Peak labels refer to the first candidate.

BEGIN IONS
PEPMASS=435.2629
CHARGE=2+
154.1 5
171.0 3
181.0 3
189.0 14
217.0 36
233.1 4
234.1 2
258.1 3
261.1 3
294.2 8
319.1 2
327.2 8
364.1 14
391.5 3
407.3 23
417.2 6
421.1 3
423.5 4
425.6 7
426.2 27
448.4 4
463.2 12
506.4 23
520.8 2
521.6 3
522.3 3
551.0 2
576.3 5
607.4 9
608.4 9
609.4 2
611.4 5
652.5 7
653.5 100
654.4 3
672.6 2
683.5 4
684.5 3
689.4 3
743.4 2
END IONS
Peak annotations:
181.0  y1
294.2  y2
407.3  y3
506.4  y4
653.5  y5
327.2  y5^2
217.0  b2
364.1  b3
463.2  b4
576.3  b5
689.4  b6
189.0  a2
426.2  prec-18^2
654.4  y5 13C
Leading candidate: SEFVILR[+6.0201], 99%
Mods: a heavy SILAC label on R7 | Elemental formula: C34[13C]6H66N10O11 | Intensity explained: 73% | Backbone bonds with an ion: 5 of 6 | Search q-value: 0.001 | Taxon: Homo sapiens | Neutral mass: 868.511 Da | Stretches of unproven order: S1-E2

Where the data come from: Species sampled: Homo sapiens. Proteolytic enzyme: trypsin. Mass spectrometer: LTQ Orbitrap Elite. Low-resolution MS/MS; allow 0.5 m/z on fragment masses.